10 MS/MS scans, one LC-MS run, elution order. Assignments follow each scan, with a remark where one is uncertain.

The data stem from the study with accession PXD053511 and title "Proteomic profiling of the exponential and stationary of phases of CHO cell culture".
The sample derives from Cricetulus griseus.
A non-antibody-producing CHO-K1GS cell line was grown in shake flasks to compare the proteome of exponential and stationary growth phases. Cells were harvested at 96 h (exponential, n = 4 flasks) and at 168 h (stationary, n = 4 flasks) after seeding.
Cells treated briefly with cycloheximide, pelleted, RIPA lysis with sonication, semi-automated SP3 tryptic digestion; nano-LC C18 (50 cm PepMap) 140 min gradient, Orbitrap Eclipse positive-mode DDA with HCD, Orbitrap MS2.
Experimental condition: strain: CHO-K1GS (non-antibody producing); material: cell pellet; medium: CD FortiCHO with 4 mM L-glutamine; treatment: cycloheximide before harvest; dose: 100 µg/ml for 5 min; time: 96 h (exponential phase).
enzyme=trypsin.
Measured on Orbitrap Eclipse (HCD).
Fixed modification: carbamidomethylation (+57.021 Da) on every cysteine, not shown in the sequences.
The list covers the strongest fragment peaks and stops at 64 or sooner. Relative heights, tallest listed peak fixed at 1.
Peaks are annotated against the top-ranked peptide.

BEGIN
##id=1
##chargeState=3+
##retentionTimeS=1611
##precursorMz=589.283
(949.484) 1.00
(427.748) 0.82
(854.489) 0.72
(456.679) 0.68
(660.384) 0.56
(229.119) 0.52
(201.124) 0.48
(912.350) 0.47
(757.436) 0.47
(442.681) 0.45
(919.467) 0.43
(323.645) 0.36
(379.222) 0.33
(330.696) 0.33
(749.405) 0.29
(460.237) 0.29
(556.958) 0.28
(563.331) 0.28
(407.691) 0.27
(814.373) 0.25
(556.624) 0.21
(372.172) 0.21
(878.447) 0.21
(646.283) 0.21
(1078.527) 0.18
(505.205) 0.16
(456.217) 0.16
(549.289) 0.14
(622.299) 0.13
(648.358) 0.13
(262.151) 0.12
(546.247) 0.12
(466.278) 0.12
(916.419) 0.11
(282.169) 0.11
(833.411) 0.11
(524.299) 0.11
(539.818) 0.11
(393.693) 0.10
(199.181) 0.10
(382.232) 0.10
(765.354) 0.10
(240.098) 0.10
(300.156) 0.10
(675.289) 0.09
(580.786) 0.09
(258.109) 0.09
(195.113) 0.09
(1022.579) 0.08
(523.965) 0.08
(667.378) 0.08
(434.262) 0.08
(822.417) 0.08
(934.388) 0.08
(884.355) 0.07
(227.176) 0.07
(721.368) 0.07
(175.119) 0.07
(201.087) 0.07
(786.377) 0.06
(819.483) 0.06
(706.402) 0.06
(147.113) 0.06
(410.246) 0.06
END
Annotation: none made
Call: unidentified
Observed mass: 1764.827 Da
Part of the spectrum fits: VEAETVDSTVK, 2+, precursor 589.30. Ions: y1 147.113, b2 229.119, b3 300.156, y4 434.262, y5 549.289, y6 648.358, y7 749.405, y8 878.447, y9 949.484, y10 1078.527

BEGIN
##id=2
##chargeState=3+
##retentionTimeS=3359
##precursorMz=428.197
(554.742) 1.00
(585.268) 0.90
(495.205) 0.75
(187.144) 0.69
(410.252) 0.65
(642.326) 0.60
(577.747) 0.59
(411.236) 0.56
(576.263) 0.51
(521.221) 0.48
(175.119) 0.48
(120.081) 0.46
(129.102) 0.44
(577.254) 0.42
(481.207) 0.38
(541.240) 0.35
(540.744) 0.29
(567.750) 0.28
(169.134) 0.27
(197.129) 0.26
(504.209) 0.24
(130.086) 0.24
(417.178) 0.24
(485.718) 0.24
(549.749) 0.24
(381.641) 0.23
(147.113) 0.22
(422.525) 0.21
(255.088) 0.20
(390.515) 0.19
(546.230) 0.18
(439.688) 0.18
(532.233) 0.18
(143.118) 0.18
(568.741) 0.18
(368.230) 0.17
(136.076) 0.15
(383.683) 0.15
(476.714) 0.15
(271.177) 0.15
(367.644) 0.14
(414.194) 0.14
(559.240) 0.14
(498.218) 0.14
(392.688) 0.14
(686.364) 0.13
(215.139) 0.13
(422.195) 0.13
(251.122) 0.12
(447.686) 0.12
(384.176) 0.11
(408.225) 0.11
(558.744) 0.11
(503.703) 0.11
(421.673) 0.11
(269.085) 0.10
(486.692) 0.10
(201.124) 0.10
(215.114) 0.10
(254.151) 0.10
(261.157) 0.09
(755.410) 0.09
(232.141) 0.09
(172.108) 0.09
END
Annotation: none made
Call: no peptide assigned
Observed mass: 1281.569 Da

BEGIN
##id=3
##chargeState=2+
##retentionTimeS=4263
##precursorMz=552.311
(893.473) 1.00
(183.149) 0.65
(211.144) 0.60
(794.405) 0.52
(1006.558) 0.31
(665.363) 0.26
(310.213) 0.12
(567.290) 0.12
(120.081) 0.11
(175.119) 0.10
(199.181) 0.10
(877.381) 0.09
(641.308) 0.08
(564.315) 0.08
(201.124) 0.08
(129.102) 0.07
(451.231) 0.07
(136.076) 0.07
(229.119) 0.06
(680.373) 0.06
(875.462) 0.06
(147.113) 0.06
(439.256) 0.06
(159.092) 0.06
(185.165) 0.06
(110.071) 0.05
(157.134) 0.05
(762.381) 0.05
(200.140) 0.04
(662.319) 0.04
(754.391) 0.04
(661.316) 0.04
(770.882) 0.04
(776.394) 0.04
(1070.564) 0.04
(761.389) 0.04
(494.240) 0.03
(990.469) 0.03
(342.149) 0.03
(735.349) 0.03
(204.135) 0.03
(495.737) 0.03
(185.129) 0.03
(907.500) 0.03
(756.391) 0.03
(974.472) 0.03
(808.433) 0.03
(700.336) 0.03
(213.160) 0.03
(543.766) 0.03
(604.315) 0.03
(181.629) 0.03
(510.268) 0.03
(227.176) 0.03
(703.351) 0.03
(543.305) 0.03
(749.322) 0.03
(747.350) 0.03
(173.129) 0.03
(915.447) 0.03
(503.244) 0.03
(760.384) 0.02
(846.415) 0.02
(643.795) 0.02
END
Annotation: none made
Call: none found
Observed mass: 1102.607 Da
Part of the spectrum fits: IDAFHYVQLGTAYR, 3+, precursor 551.95. Ions: y1 175.119, b2 229.119, y4 510.268, y5 567.290, y6 680.373, b6 747.350, y7 808.433, b7 846.415, y8 907.500, b8 974.472, y9 1070.564

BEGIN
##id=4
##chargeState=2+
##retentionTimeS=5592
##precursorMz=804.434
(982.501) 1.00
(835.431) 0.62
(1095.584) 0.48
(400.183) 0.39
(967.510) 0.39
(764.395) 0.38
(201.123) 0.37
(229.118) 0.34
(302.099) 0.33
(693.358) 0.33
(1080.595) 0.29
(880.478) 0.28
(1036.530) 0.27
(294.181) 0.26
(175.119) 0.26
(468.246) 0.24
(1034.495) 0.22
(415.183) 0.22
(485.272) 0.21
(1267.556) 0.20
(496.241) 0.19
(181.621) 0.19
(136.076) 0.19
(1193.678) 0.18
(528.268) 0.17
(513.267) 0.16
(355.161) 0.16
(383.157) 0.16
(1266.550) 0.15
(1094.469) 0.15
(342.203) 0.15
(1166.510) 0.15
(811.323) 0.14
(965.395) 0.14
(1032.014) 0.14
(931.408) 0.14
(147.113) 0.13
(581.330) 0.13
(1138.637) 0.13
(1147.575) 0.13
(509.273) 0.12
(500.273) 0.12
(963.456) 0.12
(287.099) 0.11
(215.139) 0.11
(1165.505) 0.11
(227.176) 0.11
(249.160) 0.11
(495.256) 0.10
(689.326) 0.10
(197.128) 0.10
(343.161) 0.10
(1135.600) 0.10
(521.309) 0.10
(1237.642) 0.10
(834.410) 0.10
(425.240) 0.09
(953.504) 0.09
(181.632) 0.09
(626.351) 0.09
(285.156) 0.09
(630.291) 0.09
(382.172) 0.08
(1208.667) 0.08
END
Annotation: none made
Call: no reliable match
Observed mass: 1606.853 Da
Part of the spectrum fits: LGNDLLFAAGDQVFK, 2+, precursor 804.43. Ions: y1 147.113, b3 285.156, y2 294.181, b4 400.183, b5 513.267, y4 521.309, b6 626.351, y6 693.358, y7 764.395, y8 835.431, y9 982.501, y10 1095.584, y11 1208.667

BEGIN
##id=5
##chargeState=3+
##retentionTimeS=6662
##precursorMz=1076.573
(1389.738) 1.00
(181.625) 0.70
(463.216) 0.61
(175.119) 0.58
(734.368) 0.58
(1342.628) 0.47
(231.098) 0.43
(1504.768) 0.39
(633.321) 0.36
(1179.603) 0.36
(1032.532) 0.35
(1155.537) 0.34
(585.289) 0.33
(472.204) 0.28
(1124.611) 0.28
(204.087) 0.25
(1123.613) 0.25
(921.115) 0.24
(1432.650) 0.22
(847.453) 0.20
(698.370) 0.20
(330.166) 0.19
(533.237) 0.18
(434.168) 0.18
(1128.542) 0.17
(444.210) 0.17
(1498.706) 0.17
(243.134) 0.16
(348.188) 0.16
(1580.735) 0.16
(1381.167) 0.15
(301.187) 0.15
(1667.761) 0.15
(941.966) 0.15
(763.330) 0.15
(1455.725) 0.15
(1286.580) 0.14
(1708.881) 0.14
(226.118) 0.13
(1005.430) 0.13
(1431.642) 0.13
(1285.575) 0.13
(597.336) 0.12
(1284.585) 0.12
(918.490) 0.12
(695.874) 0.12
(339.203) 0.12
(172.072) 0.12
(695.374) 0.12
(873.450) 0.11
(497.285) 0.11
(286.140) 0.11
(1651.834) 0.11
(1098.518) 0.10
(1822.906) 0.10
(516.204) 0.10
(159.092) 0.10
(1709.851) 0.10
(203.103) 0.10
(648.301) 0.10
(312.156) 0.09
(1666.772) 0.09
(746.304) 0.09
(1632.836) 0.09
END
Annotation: none made
Call: unknown
Observed mass: 3226.697 Da

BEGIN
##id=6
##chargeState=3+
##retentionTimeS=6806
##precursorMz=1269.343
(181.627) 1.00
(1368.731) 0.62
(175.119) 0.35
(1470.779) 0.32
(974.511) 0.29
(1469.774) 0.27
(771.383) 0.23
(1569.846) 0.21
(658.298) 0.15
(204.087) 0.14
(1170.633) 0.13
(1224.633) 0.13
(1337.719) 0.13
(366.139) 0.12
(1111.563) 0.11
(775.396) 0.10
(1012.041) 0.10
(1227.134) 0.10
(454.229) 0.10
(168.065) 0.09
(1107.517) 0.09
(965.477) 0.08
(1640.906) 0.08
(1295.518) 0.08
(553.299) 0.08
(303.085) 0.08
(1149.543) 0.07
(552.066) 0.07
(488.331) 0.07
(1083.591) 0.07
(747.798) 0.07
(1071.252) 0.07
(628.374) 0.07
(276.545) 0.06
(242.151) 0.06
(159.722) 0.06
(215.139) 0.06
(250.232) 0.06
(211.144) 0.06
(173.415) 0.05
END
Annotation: none made
Call: no peptide assigned
Observed mass: 3805.007 Da

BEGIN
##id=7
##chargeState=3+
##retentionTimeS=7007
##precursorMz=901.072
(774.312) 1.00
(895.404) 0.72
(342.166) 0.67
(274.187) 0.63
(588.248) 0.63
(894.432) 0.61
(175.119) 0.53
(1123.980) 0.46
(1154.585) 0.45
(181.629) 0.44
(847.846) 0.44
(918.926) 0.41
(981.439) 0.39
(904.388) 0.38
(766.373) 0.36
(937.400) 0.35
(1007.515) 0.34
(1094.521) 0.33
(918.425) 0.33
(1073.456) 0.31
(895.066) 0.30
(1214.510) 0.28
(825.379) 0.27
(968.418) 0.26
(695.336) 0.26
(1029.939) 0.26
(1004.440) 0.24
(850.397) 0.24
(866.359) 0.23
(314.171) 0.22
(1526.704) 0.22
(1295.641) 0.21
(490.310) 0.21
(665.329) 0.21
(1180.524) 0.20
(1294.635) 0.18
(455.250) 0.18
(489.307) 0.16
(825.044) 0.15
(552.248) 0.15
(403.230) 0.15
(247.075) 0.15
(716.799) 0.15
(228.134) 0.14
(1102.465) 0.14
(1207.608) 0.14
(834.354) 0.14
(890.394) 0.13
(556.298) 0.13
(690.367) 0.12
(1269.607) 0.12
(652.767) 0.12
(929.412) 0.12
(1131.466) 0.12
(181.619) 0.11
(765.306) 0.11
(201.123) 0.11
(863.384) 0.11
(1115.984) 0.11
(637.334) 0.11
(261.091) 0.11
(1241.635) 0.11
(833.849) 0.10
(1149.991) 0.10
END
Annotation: none made
Call: unidentified
Observed mass: 2700.194 Da

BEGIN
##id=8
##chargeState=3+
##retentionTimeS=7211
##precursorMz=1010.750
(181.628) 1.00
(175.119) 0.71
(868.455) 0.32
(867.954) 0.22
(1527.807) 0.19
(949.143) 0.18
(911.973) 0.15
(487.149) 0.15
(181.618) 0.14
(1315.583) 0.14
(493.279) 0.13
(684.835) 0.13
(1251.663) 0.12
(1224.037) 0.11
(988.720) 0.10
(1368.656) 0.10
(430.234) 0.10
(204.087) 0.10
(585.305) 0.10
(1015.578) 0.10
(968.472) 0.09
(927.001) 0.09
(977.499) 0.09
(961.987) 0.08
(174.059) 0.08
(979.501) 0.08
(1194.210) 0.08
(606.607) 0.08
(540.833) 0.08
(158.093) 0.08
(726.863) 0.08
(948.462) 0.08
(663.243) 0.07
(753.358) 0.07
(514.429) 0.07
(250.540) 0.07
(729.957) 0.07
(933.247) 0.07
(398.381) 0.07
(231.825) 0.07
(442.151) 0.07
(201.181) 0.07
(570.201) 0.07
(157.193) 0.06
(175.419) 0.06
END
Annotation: none made
Call: unidentified
Observed mass: 3029.228 Da

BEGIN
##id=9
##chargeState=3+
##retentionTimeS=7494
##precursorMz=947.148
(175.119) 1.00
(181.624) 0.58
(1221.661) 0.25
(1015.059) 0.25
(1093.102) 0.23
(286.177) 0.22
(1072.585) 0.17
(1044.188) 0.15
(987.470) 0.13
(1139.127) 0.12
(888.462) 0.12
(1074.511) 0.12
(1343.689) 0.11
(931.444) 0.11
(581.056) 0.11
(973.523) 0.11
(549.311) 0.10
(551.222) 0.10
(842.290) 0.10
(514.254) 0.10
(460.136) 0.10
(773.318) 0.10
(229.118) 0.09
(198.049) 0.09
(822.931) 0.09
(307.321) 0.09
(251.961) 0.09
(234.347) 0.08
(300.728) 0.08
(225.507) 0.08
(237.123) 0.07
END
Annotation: none made
Call: unidentified
Observed mass: 2838.422 Da

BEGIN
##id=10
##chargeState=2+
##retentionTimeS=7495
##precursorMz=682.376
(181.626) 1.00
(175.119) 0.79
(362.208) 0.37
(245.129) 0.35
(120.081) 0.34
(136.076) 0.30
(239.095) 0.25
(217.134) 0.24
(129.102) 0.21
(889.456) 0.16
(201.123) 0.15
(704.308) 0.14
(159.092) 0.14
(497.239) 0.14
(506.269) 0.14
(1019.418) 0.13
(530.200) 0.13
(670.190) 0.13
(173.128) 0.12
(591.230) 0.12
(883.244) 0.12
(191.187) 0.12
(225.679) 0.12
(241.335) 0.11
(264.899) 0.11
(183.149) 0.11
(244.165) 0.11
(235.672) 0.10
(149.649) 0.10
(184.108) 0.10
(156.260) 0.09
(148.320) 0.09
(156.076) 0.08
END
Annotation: none made
Call: unidentified
Observed mass: 1362.737 Da